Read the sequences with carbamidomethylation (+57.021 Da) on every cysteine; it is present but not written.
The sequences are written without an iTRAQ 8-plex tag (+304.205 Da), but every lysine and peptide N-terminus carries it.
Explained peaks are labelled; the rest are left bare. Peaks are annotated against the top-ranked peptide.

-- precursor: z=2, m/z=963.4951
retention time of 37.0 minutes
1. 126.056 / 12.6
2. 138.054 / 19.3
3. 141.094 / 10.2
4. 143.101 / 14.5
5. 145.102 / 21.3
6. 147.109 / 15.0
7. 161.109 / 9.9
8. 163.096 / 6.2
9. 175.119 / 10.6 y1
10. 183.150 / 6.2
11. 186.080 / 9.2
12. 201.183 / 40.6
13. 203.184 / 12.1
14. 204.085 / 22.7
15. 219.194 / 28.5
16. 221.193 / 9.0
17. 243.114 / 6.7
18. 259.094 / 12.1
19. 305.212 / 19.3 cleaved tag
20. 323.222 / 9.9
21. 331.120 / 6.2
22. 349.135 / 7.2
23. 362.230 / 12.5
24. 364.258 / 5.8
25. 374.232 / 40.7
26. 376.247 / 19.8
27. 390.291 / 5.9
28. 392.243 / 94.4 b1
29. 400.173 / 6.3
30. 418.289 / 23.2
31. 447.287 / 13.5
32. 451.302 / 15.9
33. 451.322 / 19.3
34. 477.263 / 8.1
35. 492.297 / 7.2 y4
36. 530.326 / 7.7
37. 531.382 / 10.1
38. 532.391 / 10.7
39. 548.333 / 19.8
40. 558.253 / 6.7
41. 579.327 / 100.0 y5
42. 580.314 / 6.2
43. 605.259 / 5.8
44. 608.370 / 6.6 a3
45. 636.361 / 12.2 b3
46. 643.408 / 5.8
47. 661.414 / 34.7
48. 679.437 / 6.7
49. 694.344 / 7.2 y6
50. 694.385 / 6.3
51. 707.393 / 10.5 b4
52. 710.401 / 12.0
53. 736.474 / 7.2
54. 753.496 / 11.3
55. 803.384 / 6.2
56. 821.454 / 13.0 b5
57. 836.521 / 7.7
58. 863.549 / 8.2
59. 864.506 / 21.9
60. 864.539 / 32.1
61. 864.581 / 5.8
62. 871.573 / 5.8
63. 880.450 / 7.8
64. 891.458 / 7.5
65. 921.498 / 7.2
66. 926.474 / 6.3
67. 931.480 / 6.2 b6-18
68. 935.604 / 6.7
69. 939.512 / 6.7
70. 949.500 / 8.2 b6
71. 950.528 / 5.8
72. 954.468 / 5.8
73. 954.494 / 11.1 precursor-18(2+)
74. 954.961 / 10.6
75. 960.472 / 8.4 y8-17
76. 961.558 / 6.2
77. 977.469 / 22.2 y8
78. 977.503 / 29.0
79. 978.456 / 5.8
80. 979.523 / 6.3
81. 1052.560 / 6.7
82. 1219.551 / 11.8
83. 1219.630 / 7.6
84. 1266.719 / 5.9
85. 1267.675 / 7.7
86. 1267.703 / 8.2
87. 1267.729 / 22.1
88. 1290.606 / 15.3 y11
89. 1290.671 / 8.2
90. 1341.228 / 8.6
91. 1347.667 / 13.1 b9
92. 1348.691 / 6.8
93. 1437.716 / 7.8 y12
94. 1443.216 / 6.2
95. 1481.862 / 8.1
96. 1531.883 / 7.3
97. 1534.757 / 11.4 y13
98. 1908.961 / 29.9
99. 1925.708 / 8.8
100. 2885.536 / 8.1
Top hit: SPFANQPWDSGFIR, near certain
Formula: C82[13C]7H128N23[15N]O24 | Share of listed intensity explained: 29% | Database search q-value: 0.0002 | Measured neutral mass: 1924.976 Da | Stretches of unproven order: P7-W8, G11-I13

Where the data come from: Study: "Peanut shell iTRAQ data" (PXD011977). The sample was prepared from Arachis hypogaea. Sample conditions: run type: fraction series; material: shell; extract: high-pH reversed-phase peptide fraction; itraq channels: mixed treatment conditions. The proteins underwent trypsin digestion. Instrument: TripleTOF 5600.